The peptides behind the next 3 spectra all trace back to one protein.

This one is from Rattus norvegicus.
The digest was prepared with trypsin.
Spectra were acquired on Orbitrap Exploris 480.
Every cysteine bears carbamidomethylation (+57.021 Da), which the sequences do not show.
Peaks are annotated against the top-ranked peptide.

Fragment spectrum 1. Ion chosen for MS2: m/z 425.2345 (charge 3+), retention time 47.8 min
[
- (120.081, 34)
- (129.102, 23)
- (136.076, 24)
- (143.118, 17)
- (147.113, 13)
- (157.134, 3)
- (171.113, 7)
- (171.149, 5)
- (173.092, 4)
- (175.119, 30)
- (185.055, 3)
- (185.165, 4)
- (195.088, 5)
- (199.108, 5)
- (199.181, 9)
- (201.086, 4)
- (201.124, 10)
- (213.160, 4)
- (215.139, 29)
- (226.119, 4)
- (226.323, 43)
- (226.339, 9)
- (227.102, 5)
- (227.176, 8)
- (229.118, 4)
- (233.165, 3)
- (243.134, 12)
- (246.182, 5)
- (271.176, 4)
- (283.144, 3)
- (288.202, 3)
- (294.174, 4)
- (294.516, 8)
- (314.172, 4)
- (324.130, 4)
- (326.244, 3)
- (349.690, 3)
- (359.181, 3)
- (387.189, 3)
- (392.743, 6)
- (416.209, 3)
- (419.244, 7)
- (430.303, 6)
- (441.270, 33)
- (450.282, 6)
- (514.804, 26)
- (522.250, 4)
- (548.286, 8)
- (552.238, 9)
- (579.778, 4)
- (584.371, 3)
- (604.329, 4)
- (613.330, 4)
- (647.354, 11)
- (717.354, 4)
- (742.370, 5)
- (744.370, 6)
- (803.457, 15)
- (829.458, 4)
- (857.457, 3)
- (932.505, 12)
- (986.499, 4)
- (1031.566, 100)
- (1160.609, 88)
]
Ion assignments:
175.119 y1
288.202 y2
419.244 y3
548.286 y4
647.354 y5
803.457 y6
932.505 y7
1031.566 y8
1160.609 y9
243.134 b2
986.499 b8
271.176 y2-NH3
215.139 a2
201.124 internal EV-CO
229.118 internal EV
Best candidate: LEVERVEMIR (confidence 0.99)

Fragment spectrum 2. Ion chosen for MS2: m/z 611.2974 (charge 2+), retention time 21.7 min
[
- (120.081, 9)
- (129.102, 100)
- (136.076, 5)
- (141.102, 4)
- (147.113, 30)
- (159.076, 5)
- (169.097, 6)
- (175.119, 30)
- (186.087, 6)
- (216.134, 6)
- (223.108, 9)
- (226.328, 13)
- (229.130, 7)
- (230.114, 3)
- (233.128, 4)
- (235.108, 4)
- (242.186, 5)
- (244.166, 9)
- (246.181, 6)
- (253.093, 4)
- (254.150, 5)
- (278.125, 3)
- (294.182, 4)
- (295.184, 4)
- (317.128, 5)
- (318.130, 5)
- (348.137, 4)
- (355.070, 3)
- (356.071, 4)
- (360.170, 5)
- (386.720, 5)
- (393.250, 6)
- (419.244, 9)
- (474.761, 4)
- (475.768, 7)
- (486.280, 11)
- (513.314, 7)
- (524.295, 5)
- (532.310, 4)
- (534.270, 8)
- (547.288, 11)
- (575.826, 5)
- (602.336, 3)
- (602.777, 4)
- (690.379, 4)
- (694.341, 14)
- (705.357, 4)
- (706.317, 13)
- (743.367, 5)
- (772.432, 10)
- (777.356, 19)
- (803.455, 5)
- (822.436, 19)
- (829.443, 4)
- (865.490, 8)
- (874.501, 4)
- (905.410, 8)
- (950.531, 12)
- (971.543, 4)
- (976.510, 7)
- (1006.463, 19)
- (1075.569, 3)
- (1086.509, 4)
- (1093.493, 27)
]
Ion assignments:
175.119 y1
419.244 y3
534.270 y4
706.317 y6
777.356 y7
905.410 y8
1006.463 y9
1093.493 y10
216.134 b2
Best candidate: KSTQAGDDLMR (confidence 0.99)
Another precursor seems to contribute: ASIKKGEDFVK, 2+, precursor 611.35. Ions: y1 147.113, b2 159.076, y2 246.181, y3 393.250, y6 694.341, y7 822.436, b8 829.443, y8 950.531, b9 976.510

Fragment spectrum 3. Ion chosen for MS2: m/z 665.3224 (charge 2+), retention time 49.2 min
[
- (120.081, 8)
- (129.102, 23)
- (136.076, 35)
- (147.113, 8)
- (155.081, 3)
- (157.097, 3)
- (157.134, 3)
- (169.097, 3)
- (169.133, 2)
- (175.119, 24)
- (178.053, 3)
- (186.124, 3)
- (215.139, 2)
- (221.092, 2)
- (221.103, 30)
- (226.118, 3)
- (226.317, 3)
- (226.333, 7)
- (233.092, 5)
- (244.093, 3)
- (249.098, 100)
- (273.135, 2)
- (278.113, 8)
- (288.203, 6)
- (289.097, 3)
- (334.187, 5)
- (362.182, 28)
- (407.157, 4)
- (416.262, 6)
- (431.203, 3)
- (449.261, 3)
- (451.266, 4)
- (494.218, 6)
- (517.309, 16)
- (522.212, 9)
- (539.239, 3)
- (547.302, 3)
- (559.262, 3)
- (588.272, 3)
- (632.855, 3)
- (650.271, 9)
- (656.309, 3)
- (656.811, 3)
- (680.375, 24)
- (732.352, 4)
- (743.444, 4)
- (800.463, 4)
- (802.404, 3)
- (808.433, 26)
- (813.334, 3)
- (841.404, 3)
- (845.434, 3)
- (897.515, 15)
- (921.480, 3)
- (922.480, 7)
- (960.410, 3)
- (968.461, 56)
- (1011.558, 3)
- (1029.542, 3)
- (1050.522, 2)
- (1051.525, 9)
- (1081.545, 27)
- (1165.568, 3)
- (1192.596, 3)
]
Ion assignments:
175.119 y1
288.203 y2
416.262 y3
517.309 y4
680.375 y5
808.433 y6
968.461 y7
1081.545 y8
249.098 b2
362.182 b3
522.212 b4
650.271 b5
813.334 b6
221.103 a2
334.187 a3
494.218 a4
656.811 precursor-NH3^2+
289.097 internal CQ
539.239 internal HLCQ
136.076 Imm-Y
Best candidate: (pyro)-QHLCQYTQLR (confidence 0.99)
Another precursor seems to contribute: YNEIQNDYLR, 2+, precursor 664.32. Ions: b2 278.113, b3 407.157, y3 451.266, y7 921.480, y8 1050.522

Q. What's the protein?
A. Growth arrest-specific protein 7 (Gas7, O55148).

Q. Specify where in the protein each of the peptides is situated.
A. KSTQAGDDLMR (321-331), LEVERVEMIR (357-366), QHLCQYTQLR (367-376).

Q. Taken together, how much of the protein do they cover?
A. The covered part amounts to 31 of 422 residues (7%).